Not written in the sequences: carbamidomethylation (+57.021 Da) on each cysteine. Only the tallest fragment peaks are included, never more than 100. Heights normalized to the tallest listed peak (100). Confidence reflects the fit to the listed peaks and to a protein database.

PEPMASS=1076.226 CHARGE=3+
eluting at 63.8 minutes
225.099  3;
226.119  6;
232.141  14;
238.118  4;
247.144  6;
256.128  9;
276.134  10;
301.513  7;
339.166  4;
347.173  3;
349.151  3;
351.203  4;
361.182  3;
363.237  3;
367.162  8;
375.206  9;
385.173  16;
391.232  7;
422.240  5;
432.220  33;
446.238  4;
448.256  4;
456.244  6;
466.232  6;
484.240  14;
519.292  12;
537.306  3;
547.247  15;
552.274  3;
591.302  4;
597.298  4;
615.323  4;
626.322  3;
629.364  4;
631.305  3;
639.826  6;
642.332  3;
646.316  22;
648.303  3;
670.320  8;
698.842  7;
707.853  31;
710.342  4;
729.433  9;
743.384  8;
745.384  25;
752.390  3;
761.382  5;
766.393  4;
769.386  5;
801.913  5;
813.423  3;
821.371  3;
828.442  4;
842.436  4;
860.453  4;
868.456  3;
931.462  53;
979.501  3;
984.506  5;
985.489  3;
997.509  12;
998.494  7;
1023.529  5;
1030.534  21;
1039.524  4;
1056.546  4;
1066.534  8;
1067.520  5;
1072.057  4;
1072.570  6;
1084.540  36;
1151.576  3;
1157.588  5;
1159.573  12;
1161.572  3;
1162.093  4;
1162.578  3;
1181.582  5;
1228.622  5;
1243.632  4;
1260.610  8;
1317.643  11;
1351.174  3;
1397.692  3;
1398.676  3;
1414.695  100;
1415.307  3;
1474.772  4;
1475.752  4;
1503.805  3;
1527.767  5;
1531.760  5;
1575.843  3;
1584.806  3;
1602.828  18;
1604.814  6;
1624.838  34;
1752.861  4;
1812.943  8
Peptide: VFQASDLVHSPPPVGAPLPGTEVWVVDAEGR
Confidence: 99%
Modifications: none
Matched intensity: 78%
Cleavages seen: 26 of 30
Identified fragments: 225.099 = internal-HS | 226.119 = internal-GAP | 232.141 = y2 | 238.118 = internal-PGT-H2O | 247.144 = b2 | 256.128 = internal-PGT | 276.134 = internal-FQ | 347.173 = internal-FQA | 351.203 = internal-PPVG | 361.182 = y3 | 375.206 = b3 | 385.173 = internal-PGTE | 391.232 = internal-PPPV | 422.240 = internal-PPVGA | 432.220 = y4 | 446.238 = b4 | 448.256 = internal-PPPVG | 466.232 = y8²⁺ | 484.240 = internal-PGTEV | 519.292 = internal-PPPVGA | 547.247 = y5 | 591.302 = b11²⁺ | 631.305 = b12-NH3²⁺ | 639.826 = b12²⁺ | 646.316 = y6 | 648.303 = b6 | 670.320 = internal-PGTEVW | 698.842 = y13-H2O²⁺ | 707.853 = y13²⁺ | 745.384 = y7 | 761.382 = b7 | 766.393 = b15²⁺ | 801.913 = b16²⁺ | 842.436 = b8-H2O | 860.453 = b8 | 931.462 = y8 | 979.501 = b9-H2O | 997.509 = b9 | 1023.529 = y20²⁺ | 1030.534 = y9 | 1056.546 = a10 | 1066.534 = b10-H2O | 1067.520 = b10-NH3 | 1072.057 = y21²⁺ | 1084.540 = b10 | 1159.573 = y10 | 1181.582 = b11 | 1260.610 = y11 | 1317.643 = y12 | 1414.695 = y13 | 1474.772 = b14 | 1527.767 = y14 | 1584.806 = b16-H2O | 1602.828 = b16 | 1624.838 = y15 | 1812.943 = b18

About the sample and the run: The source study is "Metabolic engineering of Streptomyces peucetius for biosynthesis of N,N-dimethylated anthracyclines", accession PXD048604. The sample was obtained from Streptomyces peucetius subsp. caesius. Digestion: trypsin. Instrument used: Q Exactive HF. Fragmentation used: HCD.